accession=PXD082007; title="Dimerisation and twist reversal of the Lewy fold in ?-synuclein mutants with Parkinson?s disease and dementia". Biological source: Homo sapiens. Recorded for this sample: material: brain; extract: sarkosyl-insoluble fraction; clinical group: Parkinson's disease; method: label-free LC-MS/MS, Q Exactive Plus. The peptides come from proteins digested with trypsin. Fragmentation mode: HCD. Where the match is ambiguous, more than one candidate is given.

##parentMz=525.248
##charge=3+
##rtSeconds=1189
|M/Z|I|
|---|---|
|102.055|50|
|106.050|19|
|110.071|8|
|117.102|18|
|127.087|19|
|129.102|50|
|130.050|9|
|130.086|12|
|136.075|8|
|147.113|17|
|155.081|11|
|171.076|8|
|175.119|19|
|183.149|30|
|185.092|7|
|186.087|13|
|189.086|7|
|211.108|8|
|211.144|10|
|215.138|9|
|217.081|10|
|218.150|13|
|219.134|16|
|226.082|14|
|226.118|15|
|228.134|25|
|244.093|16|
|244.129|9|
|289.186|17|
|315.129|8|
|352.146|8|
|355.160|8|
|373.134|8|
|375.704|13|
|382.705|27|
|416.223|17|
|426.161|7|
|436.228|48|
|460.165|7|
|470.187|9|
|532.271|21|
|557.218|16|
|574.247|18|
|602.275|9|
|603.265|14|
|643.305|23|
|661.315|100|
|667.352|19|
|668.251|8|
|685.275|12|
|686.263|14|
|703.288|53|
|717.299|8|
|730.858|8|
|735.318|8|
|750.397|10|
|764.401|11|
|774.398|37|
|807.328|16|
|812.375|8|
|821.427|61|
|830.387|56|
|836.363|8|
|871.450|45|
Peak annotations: y1 147.113, y2 218.150, y3 289.186, y5 532.271, y6 661.315, y7 774.398, y8 871.450, y8++ 436.228, b2 244.129, b5 574.247, b6 703.288, b6++ 352.146, y1-H2O 129.102, y1-NH3 130.086, y6-H2O 643.305, b2-H2O 226.118, b5-NH3 557.218, b6-H2O 685.275, b6-NH3 686.263, NEA internal 315.129, ENE internal 373.134, SENE internal 460.165, ENEP internal 470.187, Imm-E 102.055
Top candidate: DKSENEPIENEAAK (0.99)
Molecular formula: C64H104N18O28
Species: Homo sapiens
Peptide ends: one end was not made by the enzyme